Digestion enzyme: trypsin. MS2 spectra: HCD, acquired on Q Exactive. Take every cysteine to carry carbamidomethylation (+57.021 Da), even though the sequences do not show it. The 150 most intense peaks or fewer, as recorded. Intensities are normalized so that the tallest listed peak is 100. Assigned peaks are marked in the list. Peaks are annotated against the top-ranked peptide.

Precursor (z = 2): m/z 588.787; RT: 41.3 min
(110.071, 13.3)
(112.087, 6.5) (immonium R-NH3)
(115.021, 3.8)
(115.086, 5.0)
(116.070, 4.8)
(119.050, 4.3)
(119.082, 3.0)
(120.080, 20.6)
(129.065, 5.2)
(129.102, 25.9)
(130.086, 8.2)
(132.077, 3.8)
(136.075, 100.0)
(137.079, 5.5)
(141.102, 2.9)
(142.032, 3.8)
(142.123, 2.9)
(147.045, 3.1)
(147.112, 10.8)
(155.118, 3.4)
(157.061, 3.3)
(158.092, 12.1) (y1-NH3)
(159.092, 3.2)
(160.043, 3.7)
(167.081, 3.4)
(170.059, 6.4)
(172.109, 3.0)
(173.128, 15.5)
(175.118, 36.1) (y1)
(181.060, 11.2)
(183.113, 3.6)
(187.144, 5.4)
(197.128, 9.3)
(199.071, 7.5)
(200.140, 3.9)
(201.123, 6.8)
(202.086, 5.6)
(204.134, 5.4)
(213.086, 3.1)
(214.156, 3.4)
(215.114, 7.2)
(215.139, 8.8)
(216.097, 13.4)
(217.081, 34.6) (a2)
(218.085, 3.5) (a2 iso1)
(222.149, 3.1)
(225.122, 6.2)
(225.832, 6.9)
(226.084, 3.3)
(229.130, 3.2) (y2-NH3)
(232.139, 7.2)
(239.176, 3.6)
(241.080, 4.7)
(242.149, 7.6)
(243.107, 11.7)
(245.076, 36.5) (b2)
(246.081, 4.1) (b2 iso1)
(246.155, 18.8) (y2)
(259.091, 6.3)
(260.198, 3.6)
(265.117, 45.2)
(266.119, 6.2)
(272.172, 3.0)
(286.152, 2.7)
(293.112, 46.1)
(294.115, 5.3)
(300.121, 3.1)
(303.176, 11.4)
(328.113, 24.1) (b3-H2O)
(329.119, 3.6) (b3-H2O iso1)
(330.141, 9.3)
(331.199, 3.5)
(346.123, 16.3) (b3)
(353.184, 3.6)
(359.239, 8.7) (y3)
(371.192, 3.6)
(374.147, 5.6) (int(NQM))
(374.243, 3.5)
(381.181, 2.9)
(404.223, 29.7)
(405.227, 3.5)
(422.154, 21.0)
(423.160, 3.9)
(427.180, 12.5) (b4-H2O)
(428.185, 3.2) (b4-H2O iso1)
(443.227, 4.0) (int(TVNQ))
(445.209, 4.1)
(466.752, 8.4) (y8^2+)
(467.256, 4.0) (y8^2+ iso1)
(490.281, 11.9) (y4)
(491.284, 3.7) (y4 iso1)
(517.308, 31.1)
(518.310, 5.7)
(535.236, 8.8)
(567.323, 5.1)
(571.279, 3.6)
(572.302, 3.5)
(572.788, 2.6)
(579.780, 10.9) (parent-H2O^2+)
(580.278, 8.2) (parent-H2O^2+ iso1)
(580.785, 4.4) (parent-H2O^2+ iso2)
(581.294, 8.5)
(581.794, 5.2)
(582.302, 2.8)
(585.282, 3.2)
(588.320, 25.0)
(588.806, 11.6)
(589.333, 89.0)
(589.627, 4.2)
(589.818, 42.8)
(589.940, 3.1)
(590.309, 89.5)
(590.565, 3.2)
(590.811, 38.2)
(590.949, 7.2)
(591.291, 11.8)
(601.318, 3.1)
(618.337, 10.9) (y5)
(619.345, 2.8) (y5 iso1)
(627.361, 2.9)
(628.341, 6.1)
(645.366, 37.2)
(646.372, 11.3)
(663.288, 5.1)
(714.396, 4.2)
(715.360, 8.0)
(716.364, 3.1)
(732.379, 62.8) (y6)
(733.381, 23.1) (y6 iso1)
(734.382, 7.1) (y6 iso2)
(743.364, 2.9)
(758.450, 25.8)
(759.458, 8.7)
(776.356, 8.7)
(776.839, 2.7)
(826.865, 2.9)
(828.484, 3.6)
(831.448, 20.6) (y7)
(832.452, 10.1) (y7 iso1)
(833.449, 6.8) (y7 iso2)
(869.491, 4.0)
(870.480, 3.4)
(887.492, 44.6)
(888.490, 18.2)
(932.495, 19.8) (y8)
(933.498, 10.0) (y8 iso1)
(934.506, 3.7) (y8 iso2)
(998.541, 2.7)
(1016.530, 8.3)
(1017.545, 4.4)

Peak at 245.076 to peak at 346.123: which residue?
Subtraction gives 101.047, which matches the residue mass of threonine (T) (101.048).

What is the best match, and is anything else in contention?
  DETVNQMIAR, near certain, 99%

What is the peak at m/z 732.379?
m/z 732.379 is assigned as y6, that is, the last 6 residues (NQMIAR), charge 1+.

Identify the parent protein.
SWI/SNF-related matrix-associated actin-dependent regulator of chromatin subfamily A member 4 (SMARCA4, P51532), residues 1299 to 1308.